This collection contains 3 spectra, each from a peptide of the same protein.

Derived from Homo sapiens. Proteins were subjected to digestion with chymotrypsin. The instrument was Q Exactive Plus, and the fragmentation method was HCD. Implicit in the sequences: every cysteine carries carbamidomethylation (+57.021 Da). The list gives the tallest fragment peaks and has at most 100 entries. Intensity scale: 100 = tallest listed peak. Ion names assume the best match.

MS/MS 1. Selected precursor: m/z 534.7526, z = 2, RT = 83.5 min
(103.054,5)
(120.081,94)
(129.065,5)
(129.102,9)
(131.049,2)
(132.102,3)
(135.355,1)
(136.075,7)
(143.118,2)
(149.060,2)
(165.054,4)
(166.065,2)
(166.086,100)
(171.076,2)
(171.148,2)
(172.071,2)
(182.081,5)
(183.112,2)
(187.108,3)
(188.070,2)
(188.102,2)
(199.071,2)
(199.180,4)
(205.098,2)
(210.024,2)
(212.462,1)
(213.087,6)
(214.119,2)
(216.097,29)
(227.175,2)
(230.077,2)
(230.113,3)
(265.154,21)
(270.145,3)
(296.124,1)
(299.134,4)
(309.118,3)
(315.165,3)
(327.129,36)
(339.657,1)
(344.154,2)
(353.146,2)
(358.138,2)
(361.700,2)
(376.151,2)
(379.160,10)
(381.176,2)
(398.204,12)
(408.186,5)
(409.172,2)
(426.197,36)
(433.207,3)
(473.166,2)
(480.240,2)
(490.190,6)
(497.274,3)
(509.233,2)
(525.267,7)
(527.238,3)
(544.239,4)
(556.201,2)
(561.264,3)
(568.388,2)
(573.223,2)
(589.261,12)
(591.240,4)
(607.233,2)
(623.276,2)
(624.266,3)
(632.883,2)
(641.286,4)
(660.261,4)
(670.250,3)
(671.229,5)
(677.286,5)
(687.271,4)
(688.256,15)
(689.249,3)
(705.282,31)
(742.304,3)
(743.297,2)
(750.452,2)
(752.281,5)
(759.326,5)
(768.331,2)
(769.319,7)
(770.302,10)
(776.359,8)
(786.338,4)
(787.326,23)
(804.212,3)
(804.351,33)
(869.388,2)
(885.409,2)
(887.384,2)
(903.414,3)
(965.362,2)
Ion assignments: y1 166.09, imm(F) 120.08, int(PDN) 327.13, int(PDNV) 426.20, b7 804.35, b6 705.28, b2 216.10, b7-17 787.33, y2 265.15, b6-17 688.26, b3 379.16, a7 776.36, int(PDNVV) 525.27, imm(Y) 136.08, int(PD) 213.09, int(NYPD) 490.19, a6 677.29, b7-18 786.34, b6-18 687.27, b5 591.24, b8 903.41, int(NV) 214.12, b5-18 573.22, int(YPD) 376.15, b2-17 199.07, int(DN) 230.08, a2 188.10, b8-18 885.41
ID: TNYPDNVVF
Reliability: very high
Lower-ranked matches: none

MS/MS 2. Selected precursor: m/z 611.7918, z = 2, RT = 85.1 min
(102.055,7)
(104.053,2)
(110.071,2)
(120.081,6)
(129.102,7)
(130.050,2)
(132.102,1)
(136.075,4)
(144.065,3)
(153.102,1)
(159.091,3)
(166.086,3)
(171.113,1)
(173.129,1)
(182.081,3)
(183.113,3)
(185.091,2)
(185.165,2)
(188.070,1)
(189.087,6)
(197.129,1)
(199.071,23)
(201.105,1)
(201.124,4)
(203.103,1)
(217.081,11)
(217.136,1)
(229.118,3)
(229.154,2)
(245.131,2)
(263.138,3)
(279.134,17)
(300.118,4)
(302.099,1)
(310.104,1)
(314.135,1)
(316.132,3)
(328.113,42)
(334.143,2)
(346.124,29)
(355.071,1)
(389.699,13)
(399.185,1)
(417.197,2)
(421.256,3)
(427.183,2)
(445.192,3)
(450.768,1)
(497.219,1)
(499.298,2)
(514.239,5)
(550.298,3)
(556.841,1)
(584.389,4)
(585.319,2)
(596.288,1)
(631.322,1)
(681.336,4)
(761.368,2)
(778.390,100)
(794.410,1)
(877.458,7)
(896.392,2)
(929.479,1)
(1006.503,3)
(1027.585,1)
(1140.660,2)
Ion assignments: y6 778.39, b3-18 328.11, b3 346.12, b2-18 199.07, y6(2+) 389.70, b2 217.08, y7 877.46, imm(E) 102.06, imm(F) 120.08, a2 189.09, int(PMER) 514.24, y5 681.34, int(EV-28) 201.12, b4 445.19, y8 1006.50, y1 166.09, y3 421.26, int(EV) 229.12, y4 550.30, imm(M) 104.05, a4 417.20, y6-17 761.37, b4-18 427.18, int(VP) 197.13
ID: DTEVPMERVF
Reliability: very high
Lower-ranked matches: none

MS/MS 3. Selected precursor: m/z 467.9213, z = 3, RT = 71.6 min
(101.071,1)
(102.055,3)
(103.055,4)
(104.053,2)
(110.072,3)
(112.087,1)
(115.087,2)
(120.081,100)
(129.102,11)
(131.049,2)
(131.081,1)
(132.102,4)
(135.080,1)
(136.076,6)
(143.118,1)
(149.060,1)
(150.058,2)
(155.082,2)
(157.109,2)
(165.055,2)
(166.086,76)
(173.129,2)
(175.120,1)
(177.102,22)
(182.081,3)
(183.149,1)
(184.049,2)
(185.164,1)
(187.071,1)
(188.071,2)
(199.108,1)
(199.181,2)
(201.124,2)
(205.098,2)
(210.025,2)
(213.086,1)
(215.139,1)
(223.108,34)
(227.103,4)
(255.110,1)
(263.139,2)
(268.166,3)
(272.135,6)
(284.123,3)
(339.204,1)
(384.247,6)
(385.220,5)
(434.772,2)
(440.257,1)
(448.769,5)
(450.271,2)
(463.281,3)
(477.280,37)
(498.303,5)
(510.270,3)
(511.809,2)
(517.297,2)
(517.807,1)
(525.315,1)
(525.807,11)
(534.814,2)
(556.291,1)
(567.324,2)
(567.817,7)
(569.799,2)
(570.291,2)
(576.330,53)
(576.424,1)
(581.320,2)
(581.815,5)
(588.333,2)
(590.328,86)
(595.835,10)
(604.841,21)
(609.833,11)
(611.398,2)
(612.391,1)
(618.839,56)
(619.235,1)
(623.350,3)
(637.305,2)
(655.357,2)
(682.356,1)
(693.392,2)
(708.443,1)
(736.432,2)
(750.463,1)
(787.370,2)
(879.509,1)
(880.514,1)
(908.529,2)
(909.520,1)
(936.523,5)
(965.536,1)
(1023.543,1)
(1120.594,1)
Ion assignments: imm(F) 120.08, b10(2+) 590.33, y1 166.09, b11(2+) 618.84, b8(2+) 477.28, y2 223.11, b9(2+) 525.81, b11-18(2+) 609.83, b6(2+) 384.25, b2 272.14, b8-17 936.52, b10-17(2+) 581.82, b7(2+) 448.77, b3 385.22, b4 498.30, int(PE) 227.10, int(EGP) 284.12, imm(E) 102.06, b9-17(2+) 517.30, y2-18 205.10, b10-18(2+) 581.32, int(GP) 155.08, b2-17 255.11, imm(R-17) 112.09, b7-17 isotope 880.51, int(PE-28) 199.11, b7-17 879.51, int(EG) 187.07, b7-17(2+) 440.26, b6-17 750.46
ID: RDILLREGPEGF
Reliability: very high
Lower-ranked matches: none

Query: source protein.
Pyruvate carboxylase, mitochondrial (PC, P11498).

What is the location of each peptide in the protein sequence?
RDILLREGPEGF (542-553), TNYPDNVVF (652-660), DTEVPMERVF (823-832).

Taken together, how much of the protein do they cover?
31 of its 1178 residues (3%).